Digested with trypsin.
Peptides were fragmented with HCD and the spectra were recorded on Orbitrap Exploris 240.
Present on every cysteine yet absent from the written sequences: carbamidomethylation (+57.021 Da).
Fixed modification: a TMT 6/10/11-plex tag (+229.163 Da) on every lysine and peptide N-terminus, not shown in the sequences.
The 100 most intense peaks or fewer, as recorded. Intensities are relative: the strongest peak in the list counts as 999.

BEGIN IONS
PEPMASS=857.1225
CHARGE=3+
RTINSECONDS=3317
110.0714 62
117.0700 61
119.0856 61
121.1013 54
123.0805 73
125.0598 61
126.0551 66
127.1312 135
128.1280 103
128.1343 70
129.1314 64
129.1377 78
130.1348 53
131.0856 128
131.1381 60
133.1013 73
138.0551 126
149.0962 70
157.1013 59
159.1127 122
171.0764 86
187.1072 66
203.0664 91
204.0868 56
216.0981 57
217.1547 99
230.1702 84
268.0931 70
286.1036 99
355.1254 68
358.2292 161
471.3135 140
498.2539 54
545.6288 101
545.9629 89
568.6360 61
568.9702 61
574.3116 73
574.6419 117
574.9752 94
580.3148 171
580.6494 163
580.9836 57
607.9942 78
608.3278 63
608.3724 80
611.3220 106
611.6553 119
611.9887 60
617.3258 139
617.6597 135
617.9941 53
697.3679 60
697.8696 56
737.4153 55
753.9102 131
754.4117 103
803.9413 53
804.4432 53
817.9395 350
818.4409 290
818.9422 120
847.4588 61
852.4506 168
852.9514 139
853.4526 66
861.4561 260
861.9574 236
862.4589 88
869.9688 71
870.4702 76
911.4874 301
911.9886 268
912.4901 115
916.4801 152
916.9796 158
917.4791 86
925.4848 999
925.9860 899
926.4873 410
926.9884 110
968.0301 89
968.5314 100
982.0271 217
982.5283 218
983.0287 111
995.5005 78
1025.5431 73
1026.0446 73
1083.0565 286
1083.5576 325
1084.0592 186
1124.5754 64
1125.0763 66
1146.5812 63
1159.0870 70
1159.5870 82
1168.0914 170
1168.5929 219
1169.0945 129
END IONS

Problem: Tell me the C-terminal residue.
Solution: It is valine (V).

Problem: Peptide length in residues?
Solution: The peptide is 20 residues long.

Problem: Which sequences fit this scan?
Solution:
1. QIHEEEIRELQSQISDTSVV, 0.99

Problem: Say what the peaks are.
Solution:
- imm(H), 110.07
- reporter, 127.13
- reporter, 128.13
- reporter, 128.13
- reporter, 129.13
- reporter, 129.14
- reporter, 130.13
- reporter, 131.14
- int. SV-28, 159.11
- int. SV, 187.11
- int. SD, 203.07
- int. QS, 216.10
- y_2, 217.15
- cleaved tag, 230.17
- b_1, 358.23
- b_2, 471.31
- b_6^2+, 498.25
- b_3, 608.37
- b_9^2+, 697.37
- b_9^2+ M+1, 697.87
- b_4, 737.42
- b_10^2+, 753.91
- b_10^2+ M+1, 754.41
- b_11^2+, 817.94
- b_11^2+ M+1, 818.44
- b_11^2+ M+2, 818.94
- y_15^2+, 852.45
- y_15^2+ M+1, 852.95
- y_15^2+ M+2, 853.45
- b_12^2+, 861.46
- b_12^2+ M+1, 861.96
- b_12^2+ M+2, 862.46
- b_13-18^2+, 916.48
- b_13-18^2+ M+1, 916.98
- b_13-18^2+ M+2, 917.48
- b_13^2+, 925.48
- b_13^2+ M+1, 925.99
- b_13^2+ M+2, 926.49
- b_13^2+ M+3, 926.99
- b_14^2+, 982.03
- b_14^2+ M+1, 982.53
- b_14^2+ M+2, 983.03
- b_6, 995.50
- b_15^2+, 1025.54
- b_15^2+ M+1, 1026.04
- b_16^2+, 1083.06
- b_16^2+ M+1, 1083.56
- b_16^2+ M+2, 1084.06
- b_17-18^2+, 1124.58
- b_17-18^2+ M+1, 1125.08
- b_18-18^2+, 1168.09
- b_18-18^2+ M+1, 1168.59
- b_18-18^2+ M+2, 1169.09